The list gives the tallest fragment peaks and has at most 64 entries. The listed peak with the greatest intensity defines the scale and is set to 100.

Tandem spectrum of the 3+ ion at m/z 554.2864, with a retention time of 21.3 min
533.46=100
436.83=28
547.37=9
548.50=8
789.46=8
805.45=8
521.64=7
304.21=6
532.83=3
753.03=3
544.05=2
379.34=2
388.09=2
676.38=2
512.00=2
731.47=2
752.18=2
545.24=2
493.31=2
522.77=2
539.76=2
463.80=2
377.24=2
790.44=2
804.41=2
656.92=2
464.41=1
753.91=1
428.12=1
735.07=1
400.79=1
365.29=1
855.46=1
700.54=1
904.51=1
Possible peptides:
* (tmt)-RQNEDIEPTSSR (confidence 99%)
Mods: a TMT 6/10/11-plex tag on the N-terminus | Theoretical neutral mass: 1659.8379 Da | Mass error: -0.3 ppm | Bonds covered: 4 of 11 | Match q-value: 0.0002 | From protein: WD repeat-containing protein 70 (WDR70, Q9NW82) | Taxon: Homo sapiens | Residues the ladder does not order: R1-E4, P8-R12
Peak annotations: 379.34 -> b4 2+, 436.83 -> b5 2+, 547.37 -> y5, 676.38 -> y6, 789.46 -> y7, 790.44 -> y7 isotope

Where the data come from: Sample species: Homo sapiens. For digestion, trypsin was used. Setup: Orbitrap Fusion Lumos, CID. The fragment scans are low resolution (about ±0.5 m/z).